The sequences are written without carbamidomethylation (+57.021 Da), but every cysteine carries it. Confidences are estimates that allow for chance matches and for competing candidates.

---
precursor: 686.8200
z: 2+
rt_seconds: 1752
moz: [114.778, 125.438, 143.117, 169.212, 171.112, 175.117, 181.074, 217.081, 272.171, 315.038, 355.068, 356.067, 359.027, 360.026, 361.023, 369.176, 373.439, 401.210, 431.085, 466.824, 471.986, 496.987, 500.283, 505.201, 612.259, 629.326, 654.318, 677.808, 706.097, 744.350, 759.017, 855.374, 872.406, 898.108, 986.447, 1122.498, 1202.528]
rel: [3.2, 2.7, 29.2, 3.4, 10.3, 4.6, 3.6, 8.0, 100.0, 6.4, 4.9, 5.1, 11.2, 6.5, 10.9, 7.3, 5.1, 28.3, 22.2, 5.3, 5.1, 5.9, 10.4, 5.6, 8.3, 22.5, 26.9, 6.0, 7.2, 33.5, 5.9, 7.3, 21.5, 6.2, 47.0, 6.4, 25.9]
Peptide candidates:
* GLSENQDEVEPR (0.99)
Modified residues: none
Elemental formula: C55H89N17O24
Calculated monoisotopic mass: 1371.6266 Da
Mass error: -0.9 ppm
Cleavages seen: 9 of 11
Protein match: 18S rRNA (guanine-N(7))-methyltransferase (BUD23, O43709)
Protein positions: 215-226
Observed mass: 1371.625 Da
Matched peaks: a2 143.117 | b2 171.112 | y1 175.117 | internal SE 217.081 | y2 272.171 | b4-18 369.176 | y3 401.210 | y4 500.283 | b6-17 612.259 | y5 629.326 | precursor-18^2 677.808 | y6 744.350 | y7-17 855.374 | y7 872.406 | y8 986.447 | y10 1202.528

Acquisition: Sample source (organism): Homo sapiens. Fragmentation was done with HCD.